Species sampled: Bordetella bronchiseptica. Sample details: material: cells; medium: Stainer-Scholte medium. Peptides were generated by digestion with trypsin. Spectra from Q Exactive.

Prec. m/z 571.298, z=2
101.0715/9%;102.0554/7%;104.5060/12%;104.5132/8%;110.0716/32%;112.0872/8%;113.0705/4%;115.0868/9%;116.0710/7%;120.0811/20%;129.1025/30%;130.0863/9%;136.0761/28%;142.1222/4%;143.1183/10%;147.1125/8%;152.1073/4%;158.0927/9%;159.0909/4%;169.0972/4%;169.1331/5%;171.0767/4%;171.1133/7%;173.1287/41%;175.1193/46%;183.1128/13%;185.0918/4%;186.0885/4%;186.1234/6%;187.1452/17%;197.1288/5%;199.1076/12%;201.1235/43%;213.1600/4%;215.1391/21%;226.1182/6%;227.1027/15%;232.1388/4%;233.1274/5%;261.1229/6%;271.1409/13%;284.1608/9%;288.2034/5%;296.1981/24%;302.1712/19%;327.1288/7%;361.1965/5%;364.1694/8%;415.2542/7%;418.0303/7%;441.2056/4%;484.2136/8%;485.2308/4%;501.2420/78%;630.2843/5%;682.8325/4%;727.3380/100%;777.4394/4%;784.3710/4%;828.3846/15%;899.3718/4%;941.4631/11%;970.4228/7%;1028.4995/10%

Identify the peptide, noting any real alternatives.
ISLTPEPGGDR
Est. probability: 99%
Runners-up: none

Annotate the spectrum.
* 102.06 = imm. E
* 112.09 = imm. R-NH3
* 158.09 = y1-NH3
* 171.11 = int(TP-CO)
* 173.13 = a2
* 175.12 = y1
* 183.11 = b2-H2O
* 187.15 = int(LT-CO)
* 197.13 = int(LT-H2O)
* 199.11 = int(TP)
* 201.12 = b2
* 215.14 = int(LT)
* 227.10 = int(PE)
* 284.16 = int(SLT-H2O)
* 296.20 = b3-H2O
* 302.17 = int(SLT)
* 327.13 = int(PGGD)
* 364.17 = y7^2
* 415.25 = b4
* 484.21 = y5-NH3
* 501.24 = y5
* 630.28 = y6
* 727.34 = y7
* 828.38 = y8
* 941.46 = y9
* 1028.50 = y10

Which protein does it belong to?
4-hydroxy-3-methylbut-2-en-1-yl diphosphate synthase (flavodoxin) (ispG, Q7WHN0), residues 284 to 294.

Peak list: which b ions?
b2 and b4.

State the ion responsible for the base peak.
The m/z 727.3380 peak is y7, meaning the last 7 residues (PEPGGDR), charge 1+.